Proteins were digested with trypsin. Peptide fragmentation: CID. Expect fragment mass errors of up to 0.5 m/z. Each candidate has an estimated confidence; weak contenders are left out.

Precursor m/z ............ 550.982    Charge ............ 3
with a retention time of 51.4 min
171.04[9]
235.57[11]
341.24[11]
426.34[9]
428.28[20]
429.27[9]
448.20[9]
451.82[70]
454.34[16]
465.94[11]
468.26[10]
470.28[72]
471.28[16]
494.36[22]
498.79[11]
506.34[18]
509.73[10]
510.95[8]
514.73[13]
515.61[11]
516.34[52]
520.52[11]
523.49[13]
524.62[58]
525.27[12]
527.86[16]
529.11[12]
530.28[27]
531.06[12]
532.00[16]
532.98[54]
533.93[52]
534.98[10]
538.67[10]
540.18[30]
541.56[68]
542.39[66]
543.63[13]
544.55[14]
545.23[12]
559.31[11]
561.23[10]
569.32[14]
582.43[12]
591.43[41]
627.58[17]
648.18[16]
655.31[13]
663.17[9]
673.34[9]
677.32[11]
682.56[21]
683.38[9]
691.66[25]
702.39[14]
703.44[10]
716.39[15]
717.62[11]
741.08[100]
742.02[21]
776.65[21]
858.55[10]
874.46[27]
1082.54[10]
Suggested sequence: VAVQTEHGLFVPVVR, probability 0.99
Elemental formula: C76H123N21O20
Calculated mass: 1649.9253 Da
Share of listed intensity explained: 36%
Backbone bonds with an ion: 7 of 14
Neutral mass: 1649.924 Da
Termini: one end was not made by the enzyme
Matched peaks: {"b2": 171.04, "b9(2+)": 468.26, "y4": 470.28, "y4 M+1": 471.28, "b10-18(2+)": 532.98, "b10(2+)": 541.56, "parent-18(3+)": 545.23, "y5": 569.32, "b11-18(2+)": 582.43, "b11(2+)": 591.43, "y11(2+)": 627.58, "y12(2+)": 691.66, "y6": 716.39, "y13(2+)": 741.08, "y14(2+)": 776.65, "b10": 1082.54}